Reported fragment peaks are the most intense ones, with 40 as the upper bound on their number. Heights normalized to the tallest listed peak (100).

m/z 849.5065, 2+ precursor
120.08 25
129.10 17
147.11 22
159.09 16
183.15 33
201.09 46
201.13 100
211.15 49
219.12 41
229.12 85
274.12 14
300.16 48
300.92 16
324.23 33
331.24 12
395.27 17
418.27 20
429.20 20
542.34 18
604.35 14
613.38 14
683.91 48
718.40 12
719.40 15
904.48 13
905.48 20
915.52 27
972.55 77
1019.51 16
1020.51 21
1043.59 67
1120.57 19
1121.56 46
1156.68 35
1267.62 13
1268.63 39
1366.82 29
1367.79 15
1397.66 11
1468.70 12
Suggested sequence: FALPLLAGPEIAVASTK, 90%
Bond coverage: 7 of 16; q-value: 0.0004; Precursor neutral mass: 1696.998 Da; Termini: one end was not made by the enzyme
Peaks accounted for: imm. F (120.08), y1-H2O (129.10), y1 (147.11), b2 (219.12), internal LPL (324.23), internal ALPL (395.27), b5 (542.34), y14++ (683.91), y9 (915.52), y10 (972.55), y11 (1043.59), y12 (1156.68), y14 (1366.82)

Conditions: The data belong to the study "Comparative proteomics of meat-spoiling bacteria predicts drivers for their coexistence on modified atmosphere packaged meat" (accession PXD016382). Conditions of this sample: material: bacterial cells; medium: meat simulation medium; time: exponential growth phase. Proteins were cut into peptides with trypsin. Fragmentation was carried out by HCD, with Q Exactive HF-X as the instrument.